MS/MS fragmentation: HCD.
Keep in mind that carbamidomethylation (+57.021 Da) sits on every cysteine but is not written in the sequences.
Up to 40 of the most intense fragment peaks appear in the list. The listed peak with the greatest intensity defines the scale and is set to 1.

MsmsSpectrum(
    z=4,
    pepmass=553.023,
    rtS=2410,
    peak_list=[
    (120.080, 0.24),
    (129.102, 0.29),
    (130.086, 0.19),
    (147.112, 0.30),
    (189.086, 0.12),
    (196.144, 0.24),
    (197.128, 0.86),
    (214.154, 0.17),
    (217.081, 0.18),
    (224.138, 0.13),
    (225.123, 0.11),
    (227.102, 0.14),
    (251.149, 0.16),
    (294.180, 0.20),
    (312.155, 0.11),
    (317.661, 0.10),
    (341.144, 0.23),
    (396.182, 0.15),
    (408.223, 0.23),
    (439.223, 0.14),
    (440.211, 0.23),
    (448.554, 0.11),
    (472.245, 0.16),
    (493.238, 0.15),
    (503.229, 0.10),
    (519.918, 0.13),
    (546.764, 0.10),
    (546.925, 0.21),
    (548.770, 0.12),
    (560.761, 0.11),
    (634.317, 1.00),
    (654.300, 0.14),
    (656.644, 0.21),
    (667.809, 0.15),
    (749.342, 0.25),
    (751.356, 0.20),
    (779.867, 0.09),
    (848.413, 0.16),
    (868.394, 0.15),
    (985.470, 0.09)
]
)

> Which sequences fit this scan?
  QLSELHCDKLHVDPENFK | 99%

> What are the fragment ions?
* 634.317 = y5+
* 147.112 = y1+
* 129.102 = y1-H2O+
* 749.342 = y6+
* 120.080 = F immonium
* 408.223 = y3+
* 440.211 = b4-H2O+
* 341.144 = int PEN
* 546.925 = y13+++
* 656.644 = y16+++
* 294.180 = y2+
* 751.356 = y12++
* 130.086 = y1-NH3+
* 217.081 = int SE
* 214.154 = a2+
* 848.413 = y7+
* 251.149 = int LH
* 493.238 = y8++
* 868.394 = b7+
* 227.102 = int PE
* 224.138 = b2-H2O+
* 189.086 = int SE-CO
* 312.155 = b3-NH3+
* 225.123 = b2-NH3+
* 317.661 = y5++
* 779.867 = b13-NH3++
* 985.470 = y8+

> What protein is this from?
Hemoglobin subunit gamma-2 (HBG2, P69892), residues 88 to 105; the same sequence is also encoded elsewhere (other genes: 1).